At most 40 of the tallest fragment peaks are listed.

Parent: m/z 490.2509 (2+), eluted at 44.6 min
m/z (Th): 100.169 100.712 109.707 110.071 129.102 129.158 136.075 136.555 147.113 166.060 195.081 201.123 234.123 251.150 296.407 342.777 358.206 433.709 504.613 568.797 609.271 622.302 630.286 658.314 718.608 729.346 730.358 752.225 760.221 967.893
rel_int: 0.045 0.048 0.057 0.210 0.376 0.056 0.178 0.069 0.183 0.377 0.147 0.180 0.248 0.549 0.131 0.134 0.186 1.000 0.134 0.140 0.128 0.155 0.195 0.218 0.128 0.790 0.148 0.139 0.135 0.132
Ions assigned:
y8++ 433.71
y7 729.35
b2 251.15
y1-H2O 129.10
y6 658.31
imm H 110.07
y3 358.21
y1 147.11
Peptide: IHAGENPNK (almost certain)
PTMs: none; Formula: C41H66N14O14; Error: -1.1 ppm; Matched intensity: 53%; Cleavages seen: 5 of 8

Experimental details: Experimental condition: run type: standard. Fragmented by HCD. The sample consists of synthetic peptides.